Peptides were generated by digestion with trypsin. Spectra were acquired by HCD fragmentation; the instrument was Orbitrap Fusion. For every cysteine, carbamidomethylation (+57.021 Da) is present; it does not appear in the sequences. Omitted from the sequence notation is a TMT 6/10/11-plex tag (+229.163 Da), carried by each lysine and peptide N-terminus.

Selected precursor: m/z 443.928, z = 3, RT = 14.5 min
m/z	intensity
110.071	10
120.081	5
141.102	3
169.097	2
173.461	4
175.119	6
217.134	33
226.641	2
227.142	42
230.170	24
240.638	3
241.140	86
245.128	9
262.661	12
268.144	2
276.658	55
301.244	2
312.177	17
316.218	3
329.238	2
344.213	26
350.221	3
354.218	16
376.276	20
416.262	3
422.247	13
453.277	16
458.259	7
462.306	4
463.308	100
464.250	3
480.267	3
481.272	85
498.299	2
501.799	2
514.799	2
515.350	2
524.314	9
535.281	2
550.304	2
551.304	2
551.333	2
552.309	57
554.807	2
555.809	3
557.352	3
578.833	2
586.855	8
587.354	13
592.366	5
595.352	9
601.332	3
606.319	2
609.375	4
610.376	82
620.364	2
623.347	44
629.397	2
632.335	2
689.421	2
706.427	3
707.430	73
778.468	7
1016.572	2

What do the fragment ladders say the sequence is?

Taking the precursor at m/z 443.928 with its charge of 3+, we get a neutral mass of 1328.762 Da.

y series, reading in from the C-terminus, initial value water plus a proton (19.018):
y1 376.276: +357.258 = K(+229.16)
y2 463.308: +87.032 = S
y3 610.376: +147.068 = F
y4 707.430: +97.054 = P
y5 778.468: +71.038 = A
Intact peptide (MH+) less the final y ion: 551.30 = an unresolved gap

b ladder (N-terminus first), start = proton (1.007):
b1 344.213: +343.206 = N with the terminal +229.16
b2 481.272: +137.059 = H
b3 552.309: +71.037 = A
b4 623.347: +71.038 = A

Match: NHAAPFSK, calculated mass 1328.761 Da.

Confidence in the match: high
Annotated peaks: 376.276 -> y1, 463.308 -> y2, 610.376 -> y3, 707.430 -> y4, 354.218 -> y4^2, 778.468 -> y5, 344.213 -> b1, 481.272 -> b2, 241.140 -> b2^2, 552.309 -> b3, 276.658 -> b3^2, 623.347 -> b4, 312.177 -> b4^2, 592.366 -> y3-18, 689.421 -> y4-18, 464.250 -> b2-17, 535.281 -> b3-17, 268.144 -> b3-17^2, 606.319 -> b4-17, 316.218 -> a1, 453.277 -> a2, 524.314 -> a3, 595.352 -> a4, 141.102 -> int. AP-28, 169.097 -> int. AP, 217.134 -> int. PF-28, 245.128 -> int. PF, 110.071 -> imm. H, 120.081 -> imm. F, 230.170 -> whole tag